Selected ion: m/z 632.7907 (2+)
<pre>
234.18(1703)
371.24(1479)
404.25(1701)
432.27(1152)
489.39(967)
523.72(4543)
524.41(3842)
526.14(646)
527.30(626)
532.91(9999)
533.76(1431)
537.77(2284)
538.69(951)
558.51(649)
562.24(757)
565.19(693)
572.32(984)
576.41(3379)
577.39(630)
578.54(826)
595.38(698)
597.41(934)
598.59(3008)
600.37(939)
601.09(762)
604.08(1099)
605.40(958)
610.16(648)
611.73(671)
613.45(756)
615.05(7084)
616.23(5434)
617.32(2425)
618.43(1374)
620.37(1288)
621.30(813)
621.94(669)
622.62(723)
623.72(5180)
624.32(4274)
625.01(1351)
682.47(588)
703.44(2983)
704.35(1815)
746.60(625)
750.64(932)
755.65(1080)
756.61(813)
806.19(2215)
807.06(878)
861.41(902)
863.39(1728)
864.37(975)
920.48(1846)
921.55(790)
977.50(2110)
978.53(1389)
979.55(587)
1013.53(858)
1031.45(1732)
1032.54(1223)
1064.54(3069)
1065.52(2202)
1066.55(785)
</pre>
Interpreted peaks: 234.18 is y2 +SK, 404.25 is y4 +GL, 703.44 is y7 +SPD, 863.39 is y8 +C[+57.0215], 432.27 is y8 2+, 920.48 is y9 +G, 977.50 is y10 +G, 489.39 is y10 2+, 1064.54 is y11 +S, 532.91 is y11 2+, 576.41 is y12 2+ +S, 562.24 is b6, 861.41 is b9 +SPD, 1031.45 is b11 +GL, 1013.53 is b11-H2O, 623.72 is p-H2O 2+, 864.37 is y8 isotope, 921.55 is y9 isotope, 978.53 is y10 isotope, 1032.54 is b11 isotope, 1065.52 is y11 isotope
Putative peptide: LSSGGC[+57.0215]SPDGLSK
Reliability: almost certain
Modified residues: carbamidomethylation on C6
Chemical formula: C50H85N15O21S
Calculated monoisotopic mass: 1263.5765 Da
Error: -7.6 ppm
Explained intensity: 41%
Protein: RNA-editing substrate-binding complex 6 protein domain-containing protein (CHLRE_09g386200v5, A0A2K3DCD9)
Species: Chlamydomonas reinhardtii
Measured neutral mass: 1263.567 Da

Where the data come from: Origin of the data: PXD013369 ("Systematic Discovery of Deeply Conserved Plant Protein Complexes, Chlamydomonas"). Sample species: Chlamydomonas reinhardtii. Sample conditions: run type: fraction series; strain: UTEX 2337 (cell wall-less); material: whole cells; extract: nuclear extract (CelLytic PN kit); method: size exclusion fractionation (BioSep-SEC-s4000), Orbitrap Fusion; fraction: 34. Protease for the digest: trypsin. Fragments were measured at unit resolution, so match them within 0.5 m/z.